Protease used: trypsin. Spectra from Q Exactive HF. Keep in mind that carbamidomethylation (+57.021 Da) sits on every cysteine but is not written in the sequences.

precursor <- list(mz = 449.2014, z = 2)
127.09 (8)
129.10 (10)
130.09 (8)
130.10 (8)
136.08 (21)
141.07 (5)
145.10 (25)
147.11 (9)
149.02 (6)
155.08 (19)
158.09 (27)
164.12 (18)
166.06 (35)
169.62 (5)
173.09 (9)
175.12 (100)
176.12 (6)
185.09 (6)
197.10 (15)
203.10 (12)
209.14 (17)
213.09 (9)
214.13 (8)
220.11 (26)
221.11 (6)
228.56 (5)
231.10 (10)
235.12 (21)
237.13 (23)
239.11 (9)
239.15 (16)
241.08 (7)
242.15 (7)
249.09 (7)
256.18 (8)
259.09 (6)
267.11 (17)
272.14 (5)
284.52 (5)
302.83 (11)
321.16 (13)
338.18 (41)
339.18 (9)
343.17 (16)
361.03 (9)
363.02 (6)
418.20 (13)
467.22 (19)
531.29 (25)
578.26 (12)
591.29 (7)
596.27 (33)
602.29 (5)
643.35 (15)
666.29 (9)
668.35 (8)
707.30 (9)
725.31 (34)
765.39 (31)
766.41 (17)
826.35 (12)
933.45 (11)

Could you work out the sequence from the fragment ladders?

Since the precursor at m/z 449.2014 has charge 2+, its neutral mass is 896.388 Da.

y ions: C-terminus first, starting mass water plus a proton (19.018):
y1 175.12: +156.10 = R
y2 338.18: +163.06 = Y
y3 467.22: +129.04 = E
y4 596.27: +129.05 = E
y5 725.31: +129.04 = E
y6 826.35: +101.04 = T
Final y -> MH+: 71.05 = A

The peptide ATEEEYR is the match, with a theoretical mass of 896.388 Da.

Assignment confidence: very strong, 99%
Peak assignments: [(175.12, "y1 +R"), (338.18, "y2 +Y"), (467.22, "y3 +E"), (596.27, "y4 +E"), (725.31, "y5 +E"), (826.35, "y6 +T"), (173.09, "b2 +AT"), (158.09, "y1-NH3"), (321.16, "y2-NH3"), (578.26, "y4-H2O"), (707.30, "y5-H2O"), (155.08, "b2-H2O"), (145.10, "a2"), (203.10, "internal TE-CO"), (213.09, "internal TE-H2O"), (231.10, "internal TE"), (241.08, "internal EE-H2O"), (259.09, "internal EE"), (136.08, "Imm-Y")]
Likely co-fragmented peptide: VHEGRPHIQDR, charge 3, m/z 448.57; its peaks: b2 237.13, y3 418.20, y4 531.29, y5 668.35, y6 765.39